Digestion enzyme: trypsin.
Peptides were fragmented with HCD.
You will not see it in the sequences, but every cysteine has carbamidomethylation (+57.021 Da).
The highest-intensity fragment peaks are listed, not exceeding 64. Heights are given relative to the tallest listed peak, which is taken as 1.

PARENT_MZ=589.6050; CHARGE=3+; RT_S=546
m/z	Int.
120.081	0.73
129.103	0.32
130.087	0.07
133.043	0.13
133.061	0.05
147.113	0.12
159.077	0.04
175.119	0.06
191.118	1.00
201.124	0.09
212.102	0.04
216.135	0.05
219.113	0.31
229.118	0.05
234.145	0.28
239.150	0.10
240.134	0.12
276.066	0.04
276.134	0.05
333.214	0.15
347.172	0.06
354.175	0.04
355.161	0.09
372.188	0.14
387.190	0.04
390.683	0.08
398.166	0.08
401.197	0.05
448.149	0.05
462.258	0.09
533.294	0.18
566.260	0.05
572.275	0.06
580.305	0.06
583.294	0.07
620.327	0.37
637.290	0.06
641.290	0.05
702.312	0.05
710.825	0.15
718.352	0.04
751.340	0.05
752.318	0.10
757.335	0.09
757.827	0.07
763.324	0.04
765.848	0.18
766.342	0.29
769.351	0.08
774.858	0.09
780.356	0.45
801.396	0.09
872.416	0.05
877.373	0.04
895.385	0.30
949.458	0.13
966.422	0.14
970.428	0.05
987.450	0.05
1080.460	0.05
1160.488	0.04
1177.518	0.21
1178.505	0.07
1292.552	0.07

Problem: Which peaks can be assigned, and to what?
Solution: 147.113 y1, 234.145 y2, 333.214 y3, 462.258 y4, 533.294 y5, 620.327 y6, 780.356 y7, 390.683 y7(2+), 895.385 y8, 966.422 y9, 1080.460 y10, 1177.518 y11, 1292.552 y12, 710.825 y13(2+), 774.858 y14(2+), 219.113 b2, 347.172 b3, 801.396 b7, 401.197 b7(2+), 987.450 b9, 129.103 y1-18, 130.087 y1-17, 216.135 y2-18, 763.324 y7-17, 877.373 y8-18, 1160.488 y11-17, 702.312 y13-17(2+), 765.848 y14-18(2+), 766.342 y14-17(2+), 970.428 b9-17, 191.118 a2, 159.077 internal-SA, 201.124 internal-EV-28, 212.102 internal-PN, 229.118 internal-EV, 276.066 internal-DC, 276.134 internal-FQ, 372.188 internal-QKD, 387.190 internal-SAEV, 398.166 internal-DPNA, 448.149 internal-CSAE, 120.081 imm F, 133.043 imm C(cam)

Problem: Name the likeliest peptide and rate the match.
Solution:
- AFQKDPNADCSAEVSK	99%

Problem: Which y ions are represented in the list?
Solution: y1, y2, y3, y4, y5, y6, y7, y8, y9, y10, y11, y12, y13 and y14.

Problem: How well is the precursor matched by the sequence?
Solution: Against the calculated m/z of 589.6053, the error is -0.5 ppm.

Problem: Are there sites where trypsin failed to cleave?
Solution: The sequence shows 1: after K4.